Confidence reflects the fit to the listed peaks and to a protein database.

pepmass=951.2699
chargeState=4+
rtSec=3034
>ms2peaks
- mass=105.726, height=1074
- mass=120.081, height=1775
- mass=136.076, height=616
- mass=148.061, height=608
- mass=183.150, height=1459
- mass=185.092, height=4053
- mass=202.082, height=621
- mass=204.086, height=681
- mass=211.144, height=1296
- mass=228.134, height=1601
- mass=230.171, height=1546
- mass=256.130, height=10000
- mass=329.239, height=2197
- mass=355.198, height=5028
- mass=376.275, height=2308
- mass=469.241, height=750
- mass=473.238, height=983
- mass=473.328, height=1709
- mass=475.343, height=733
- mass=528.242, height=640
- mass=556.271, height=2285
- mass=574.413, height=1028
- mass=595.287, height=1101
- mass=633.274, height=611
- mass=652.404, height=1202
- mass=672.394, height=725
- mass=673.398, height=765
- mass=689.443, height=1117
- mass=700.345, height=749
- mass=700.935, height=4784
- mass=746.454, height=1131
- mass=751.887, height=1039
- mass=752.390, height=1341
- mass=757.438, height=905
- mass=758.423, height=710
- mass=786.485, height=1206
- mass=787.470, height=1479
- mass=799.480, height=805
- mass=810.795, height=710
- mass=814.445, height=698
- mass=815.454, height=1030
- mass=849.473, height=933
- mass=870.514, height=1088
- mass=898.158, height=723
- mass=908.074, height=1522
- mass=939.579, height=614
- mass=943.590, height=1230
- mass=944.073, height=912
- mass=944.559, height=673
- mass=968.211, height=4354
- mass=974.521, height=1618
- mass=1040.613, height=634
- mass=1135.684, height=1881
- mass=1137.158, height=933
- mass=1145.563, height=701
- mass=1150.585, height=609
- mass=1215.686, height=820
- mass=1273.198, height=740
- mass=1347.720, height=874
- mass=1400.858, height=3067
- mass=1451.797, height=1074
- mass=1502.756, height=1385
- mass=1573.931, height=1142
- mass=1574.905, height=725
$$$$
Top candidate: [Acetyl]-AAAVNSGSSLPLFDC[Carbamidomethyl]PTWAGK[TMT6plex]PPPGLHLDVVK[TMT6plex] (99%)
PTMs: acetylation on the N-terminus, carbamidomethylation on C15, a TMT 6/10/11-plex tag on K21 and a TMT 6/10/11-plex tag on K32; Monoisotopic mass: 3801.0329 Da; Matched intensity: 66%; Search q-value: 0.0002; Taxon: Rattus norvegicus; Order taken from the database: A1-A2, G7-L10, P11-L12, P16-W18, G20-K21, P23-L26, H27-L28
Identified fragments:
- 256.130: b3
- 355.198: b4
- 700.935: y11++
- 968.211: y22+++
- 185.092: b2
- 1400.858: y11
- 376.275: y1
- 556.271: b6
- 1135.684: y17++
- 120.081: F immonium
- 228.134: a3
- 230.171: whole tag
- 908.074: y13++
- 183.150: int LP-CO
- 211.144: int LP
- 943.590: y14++
- 652.404: y10++
- 689.443: y4
- 595.287: b7-H2O
- 1451.797: y22++
- 574.413: y3
- 473.238: int PLFD
- 757.438: y17+++
- 1215.686: y18++
- 469.241: b5
- 1273.198: y19++
- 475.343: y2
- 898.158: y20+++
- 810.795: y18+++
- 202.082: int NS
- 939.579: y6
- 633.274: int PLFDC[Carbamidomethyl]

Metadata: The sample material stems from Rattus norvegicus. Conditions of this sample: material: adenohypophysis; multiplexed conditions: negative control and GnRH (gonadorelin) treated. For digestion, trypsin was used. Fragmentation: HCD; instrument: Q Exactive HF.